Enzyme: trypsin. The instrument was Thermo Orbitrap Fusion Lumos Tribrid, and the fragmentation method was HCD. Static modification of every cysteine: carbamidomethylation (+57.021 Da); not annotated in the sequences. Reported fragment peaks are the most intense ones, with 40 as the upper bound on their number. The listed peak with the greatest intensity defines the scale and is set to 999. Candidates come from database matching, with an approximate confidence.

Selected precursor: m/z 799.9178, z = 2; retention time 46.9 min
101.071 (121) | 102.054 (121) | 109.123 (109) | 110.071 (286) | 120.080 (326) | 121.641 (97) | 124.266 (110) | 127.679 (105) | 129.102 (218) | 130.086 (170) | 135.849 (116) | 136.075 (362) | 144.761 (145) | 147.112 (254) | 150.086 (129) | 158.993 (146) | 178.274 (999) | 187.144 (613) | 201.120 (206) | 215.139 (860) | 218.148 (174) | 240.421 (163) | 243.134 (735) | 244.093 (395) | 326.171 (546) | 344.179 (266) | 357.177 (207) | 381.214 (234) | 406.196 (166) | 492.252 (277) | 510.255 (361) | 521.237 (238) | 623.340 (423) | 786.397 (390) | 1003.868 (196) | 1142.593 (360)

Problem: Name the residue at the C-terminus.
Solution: Lysine, written K.

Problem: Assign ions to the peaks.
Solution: 147.112 = y1 +K; 218.148 = y2 +A; 381.214 = y3 +Y; 510.255 = y4 +E; 623.340 = y5 +L; 786.397 = y6 +Y; 1142.593 = y9 +DQL; 243.134 = b2 +LE; 344.179 = b3 +T; 129.102 = y1-H2O; 130.086 = y1-NH3; 201.120 = y2-NH3; 492.252 = y4-H2O; 326.171 = b3-H2O; 215.139 = a2; 244.093 = int(DQ); 357.177 = int(IDQ); 406.196 = int(YLE); 101.071 = imm. Q; 102.054 = imm. E; 136.075 = imm. Y

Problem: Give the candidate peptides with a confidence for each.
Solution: LETIDQLYLEYAK
Reliability: 0.99